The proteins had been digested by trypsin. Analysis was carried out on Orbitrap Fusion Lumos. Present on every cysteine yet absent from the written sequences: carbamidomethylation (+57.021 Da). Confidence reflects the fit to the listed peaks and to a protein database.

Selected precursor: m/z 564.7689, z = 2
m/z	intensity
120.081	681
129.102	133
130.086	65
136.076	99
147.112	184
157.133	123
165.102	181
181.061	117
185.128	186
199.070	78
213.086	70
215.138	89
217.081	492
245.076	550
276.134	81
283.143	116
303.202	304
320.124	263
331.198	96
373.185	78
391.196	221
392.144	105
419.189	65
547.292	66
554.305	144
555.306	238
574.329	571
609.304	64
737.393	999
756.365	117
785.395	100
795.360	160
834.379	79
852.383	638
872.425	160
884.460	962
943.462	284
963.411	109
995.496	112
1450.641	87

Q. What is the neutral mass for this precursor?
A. 1127.523 Da, calculated as (m/z − 1.00728) × 2.

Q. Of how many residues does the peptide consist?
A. Peptide length = 9 residues.

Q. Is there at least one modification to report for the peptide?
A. No modification to report.

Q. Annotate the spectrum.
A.
ion	m/z
y1 +K	147.112
y3 +PS	331.198
y5 +SR	574.329
y6 +Y	737.393
y7 +F	884.460
b2 +DE	245.076
b3 +F	392.144
y1-H2O	129.102
y1-NH3	130.086
y8-H2O	995.496
a2	217.081
F immonium	120.081
Y immonium	136.076

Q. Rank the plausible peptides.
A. DEFYSRPSK (almost certain)